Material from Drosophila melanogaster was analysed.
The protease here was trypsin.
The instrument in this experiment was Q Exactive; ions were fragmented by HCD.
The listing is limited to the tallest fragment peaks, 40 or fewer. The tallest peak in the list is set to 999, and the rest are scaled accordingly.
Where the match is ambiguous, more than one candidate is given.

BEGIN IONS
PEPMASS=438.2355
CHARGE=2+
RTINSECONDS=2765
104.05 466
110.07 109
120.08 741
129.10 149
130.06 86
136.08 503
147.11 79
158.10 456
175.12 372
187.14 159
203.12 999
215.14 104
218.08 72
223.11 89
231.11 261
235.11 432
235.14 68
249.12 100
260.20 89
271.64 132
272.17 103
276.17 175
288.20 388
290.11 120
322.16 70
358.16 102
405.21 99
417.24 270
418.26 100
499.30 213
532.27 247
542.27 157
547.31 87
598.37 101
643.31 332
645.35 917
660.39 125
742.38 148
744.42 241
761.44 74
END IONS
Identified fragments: 104.05 is imm. M, 175.12 is y1, 203.12 is a2, 231.11 is b2, 288.20 is y2, 358.16 is internal LDE, 417.24 is y3, 532.27 is y4, 645.35 is y5, 744.42 is y6
Leading candidate: MVLDEIR (confidence 0.99)
Modifications: none
Calculated mass: 874.4582 Da
Mass error: -2.0 ppm
Explained intensity: 45%
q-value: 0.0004
Protein: Discs large 5, isoform A (Dlg5, Q9VKG8)
Protein positions: 500-506
Species: Drosophila melanogaster
Precursor neutral mass: 874.456 Da
Residues the ladder does not order: none